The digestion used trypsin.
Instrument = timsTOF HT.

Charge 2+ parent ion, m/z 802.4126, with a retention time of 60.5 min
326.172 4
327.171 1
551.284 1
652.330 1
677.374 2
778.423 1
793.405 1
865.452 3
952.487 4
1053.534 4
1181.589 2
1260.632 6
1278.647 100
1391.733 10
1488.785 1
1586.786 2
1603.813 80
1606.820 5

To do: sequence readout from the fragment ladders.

The uncharged mass of the precursor at m/z 802.4126 (2+) is 1602.811 Da.

y ladder from the C-terminus, baseline water + proton = 19.018:
y(n) 677.374: +658.356 = residues left unassigned
y(n) 778.423: +101.049 = T
y(n) 865.452: +87.029 = S
y(n) 952.487: +87.035 = S
y(n) 1053.534: +101.047 = T
y(n) 1181.589: +128.055 = Q
y(n) 1278.647: +97.058 = P
y(n) 1391.733: +113.086 = L/I
y(n) 1488.785: +97.052 = P
Between the last y ion and the whole peptide (MH+): 115.03 = D

Starting from a proton (1.007), the b series reads from the N-terminus:
b(n) 326.172: +325.165 = residues left unassigned
b(n) 551.284: +225.112 = a gap consistent with P + Q
b(n) 652.330: +101.046 = T

These steps get as far as DPLPQTSST<gap 658.356>, leaving the gaps open. Mass does not tell L from I, so L stands for either.

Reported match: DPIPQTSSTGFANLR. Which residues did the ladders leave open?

658.356: GFANLR, 658.355 by calculation
Peptide mass: 1602.800 Da (calculated).

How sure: 0.99
Peak annotations:
| m/z | ion |
|---|---|
| 677.37 | y6 |
| 778.42 | y7 |
| 865.45 | y8 |
| 952.49 | y9 |
| 1053.53 | y10 |
| 1181.59 | y11 |
| 1278.65 | y12 |
| 1391.73 | y13 |
| 1488.79 | y14 |
| 326.17 | b3 |
| 551.28 | b5 |
| 652.33 | b6 |
| 1260.63 | y12-H2O |
| 793.41 | p-H2O++ |
| 1603.81 | p |